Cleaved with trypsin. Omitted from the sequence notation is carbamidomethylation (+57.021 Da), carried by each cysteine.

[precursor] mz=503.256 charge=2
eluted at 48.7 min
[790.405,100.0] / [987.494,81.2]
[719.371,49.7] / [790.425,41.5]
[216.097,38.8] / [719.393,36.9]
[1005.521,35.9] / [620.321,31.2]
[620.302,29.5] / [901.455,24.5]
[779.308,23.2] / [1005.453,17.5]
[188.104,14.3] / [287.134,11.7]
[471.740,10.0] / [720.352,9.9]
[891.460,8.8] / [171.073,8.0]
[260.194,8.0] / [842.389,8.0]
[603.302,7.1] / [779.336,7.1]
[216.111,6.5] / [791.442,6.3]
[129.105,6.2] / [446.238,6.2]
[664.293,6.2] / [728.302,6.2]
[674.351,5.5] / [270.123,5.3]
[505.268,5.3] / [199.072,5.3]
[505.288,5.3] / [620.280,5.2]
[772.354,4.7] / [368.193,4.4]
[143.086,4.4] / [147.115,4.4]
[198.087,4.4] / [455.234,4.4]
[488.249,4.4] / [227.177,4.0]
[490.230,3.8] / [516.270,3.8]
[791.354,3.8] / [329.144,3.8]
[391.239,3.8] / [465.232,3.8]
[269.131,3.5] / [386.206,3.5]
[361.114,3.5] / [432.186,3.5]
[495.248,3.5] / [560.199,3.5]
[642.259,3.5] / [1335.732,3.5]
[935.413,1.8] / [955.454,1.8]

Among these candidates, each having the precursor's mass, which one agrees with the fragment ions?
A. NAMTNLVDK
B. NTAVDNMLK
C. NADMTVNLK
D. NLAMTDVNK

Select B (NTAVDNMLK). b and y ions that find a matching peak: 3 for A, 12 for B, 4 for C and 3 for D.

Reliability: 99%
Peaks accounted for:
m/z 147.115: y1
m/z 260.194: y2
m/z 391.239: y3
m/z 505.288: y4
m/z 620.302: y5
m/z 719.371: y6
m/z 790.405: y7
m/z 891.460: y8
m/z 446.238: y8(2+)
m/z 216.097: b2
m/z 287.134: b3
m/z 386.206: b4
m/z 488.249: y4-NH3
m/z 198.087: b2-H2O
m/z 199.072: b2-NH3
m/z 368.193: b4-H2O
m/z 728.302: b7-H2O
m/z 188.104: a2
m/z 329.144: internal-VDN